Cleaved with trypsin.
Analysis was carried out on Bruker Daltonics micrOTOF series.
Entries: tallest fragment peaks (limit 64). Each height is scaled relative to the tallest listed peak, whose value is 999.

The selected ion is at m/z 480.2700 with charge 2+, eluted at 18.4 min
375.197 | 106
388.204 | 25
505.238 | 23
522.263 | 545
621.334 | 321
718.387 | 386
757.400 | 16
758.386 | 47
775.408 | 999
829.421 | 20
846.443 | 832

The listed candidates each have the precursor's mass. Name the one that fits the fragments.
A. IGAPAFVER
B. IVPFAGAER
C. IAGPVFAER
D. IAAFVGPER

C - IAGPVFAER. Matched b and y ions stand at 3 for A, 2 for B, 7 for C and 3 for D.

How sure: almost certain, 99%
Fragment ions:
| m/z | ion |
|---|---|
| 375.20 | y3 |
| 522.26 | y4 |
| 621.33 | y5 |
| 718.39 | y6 |
| 775.41 | y7 |
| 388.20 | y7++ |
| 846.44 | y8 |
| 505.24 | y4-NH3 |
| 757.40 | y7-H2O |
| 758.39 | y7-NH3 |
| 829.42 | y8-NH3 |